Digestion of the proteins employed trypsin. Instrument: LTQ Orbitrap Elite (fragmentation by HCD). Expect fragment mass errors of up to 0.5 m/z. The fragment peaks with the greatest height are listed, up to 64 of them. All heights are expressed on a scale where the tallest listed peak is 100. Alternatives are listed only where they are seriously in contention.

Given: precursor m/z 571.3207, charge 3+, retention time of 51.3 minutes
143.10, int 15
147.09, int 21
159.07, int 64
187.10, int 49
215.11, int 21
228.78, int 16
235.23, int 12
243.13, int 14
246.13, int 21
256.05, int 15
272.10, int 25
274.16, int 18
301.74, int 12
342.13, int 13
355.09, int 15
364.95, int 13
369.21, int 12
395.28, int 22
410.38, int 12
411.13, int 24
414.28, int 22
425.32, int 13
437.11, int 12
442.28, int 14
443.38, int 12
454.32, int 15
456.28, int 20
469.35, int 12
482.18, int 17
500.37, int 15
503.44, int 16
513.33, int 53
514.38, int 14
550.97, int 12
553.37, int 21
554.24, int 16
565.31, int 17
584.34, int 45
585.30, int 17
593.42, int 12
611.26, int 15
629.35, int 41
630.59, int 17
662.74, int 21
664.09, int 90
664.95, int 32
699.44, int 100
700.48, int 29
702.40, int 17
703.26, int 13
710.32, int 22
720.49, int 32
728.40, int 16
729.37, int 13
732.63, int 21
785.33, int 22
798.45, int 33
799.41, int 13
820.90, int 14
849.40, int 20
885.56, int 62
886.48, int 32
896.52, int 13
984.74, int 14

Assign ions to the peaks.
147.09 [y_1] | 246.13 [y_2] | 456.28 [y_4] | 228.78 [y_4(2+)] | 513.33 [y_5] | 584.34 [y_6] | 699.44 [y_7] | 798.45 [y_8] | 885.56 [y_9] | 187.10 [b_2] | 274.16 [b_3] | 500.37 [b_5] | 728.40 [b_7] | 414.28 [b_8(2+)] | 256.05 [b_3-H2O] | 369.21 [b_4-H2O] | 611.26 [b_6-H2O] | 710.32 [b_7-H2O] | 159.07 [a_2] | 514.38 [y_5 13C] | 585.30 [y_6 13C] | 700.48 [y_7 13C] | 799.41 [y_8 13C] | 886.48 [y_9 13C]

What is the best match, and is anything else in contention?
DASLLEVVSVDAGPIVK
Probability: 99%

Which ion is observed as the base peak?
Peak at m/z 699.44, assigned y_7: the last 7 residues (DAGPIVK), charge 1+.

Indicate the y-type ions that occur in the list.
y1, y2, y4, y5, y6, y7, y8 and y9.

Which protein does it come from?
Cellulosome anchoring protein cohesin region (Ccel_0728, B8I7V0, Ruminiclostridium cellulolyticum), residues 328 to 344.

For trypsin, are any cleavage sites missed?
There are none.